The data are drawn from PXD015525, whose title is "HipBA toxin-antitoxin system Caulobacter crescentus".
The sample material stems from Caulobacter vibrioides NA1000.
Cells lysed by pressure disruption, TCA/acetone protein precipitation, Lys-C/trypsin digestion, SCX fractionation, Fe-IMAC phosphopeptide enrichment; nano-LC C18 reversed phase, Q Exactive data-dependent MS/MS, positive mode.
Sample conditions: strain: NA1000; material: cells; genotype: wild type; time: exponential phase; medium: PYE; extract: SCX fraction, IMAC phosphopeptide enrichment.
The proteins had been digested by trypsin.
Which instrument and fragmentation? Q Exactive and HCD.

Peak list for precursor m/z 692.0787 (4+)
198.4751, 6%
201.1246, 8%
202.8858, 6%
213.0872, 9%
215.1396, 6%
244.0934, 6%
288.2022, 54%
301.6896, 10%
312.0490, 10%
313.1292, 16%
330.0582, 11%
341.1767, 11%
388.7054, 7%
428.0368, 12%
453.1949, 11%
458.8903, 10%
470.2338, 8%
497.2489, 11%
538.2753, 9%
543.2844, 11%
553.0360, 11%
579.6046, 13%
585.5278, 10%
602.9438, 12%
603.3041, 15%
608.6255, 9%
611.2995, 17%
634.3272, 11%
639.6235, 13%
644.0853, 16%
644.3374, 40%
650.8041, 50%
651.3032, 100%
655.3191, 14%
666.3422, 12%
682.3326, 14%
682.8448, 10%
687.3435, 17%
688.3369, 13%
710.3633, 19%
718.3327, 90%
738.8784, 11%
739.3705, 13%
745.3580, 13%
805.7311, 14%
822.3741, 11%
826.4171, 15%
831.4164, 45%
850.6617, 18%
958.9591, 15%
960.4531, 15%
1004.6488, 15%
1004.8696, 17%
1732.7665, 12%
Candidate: [Formyl]-HFALNAQETGRHVMDAQIDEADLR
Confidence: 35%
Observed mass: 2764.286 Da
Assigned peaks: {"288.2022": "y2+", "313.1292": "b2+", "497.2489": "b4+", "602.9438": "b16+++", "603.3041": "y5+", "611.2995": "b5+", "682.3326": "b6+", "688.3369": "y12++", "718.3327": "y6+", "745.3580": "b13++", "831.4164": "y7+", "958.9591": "b17-H2O++"}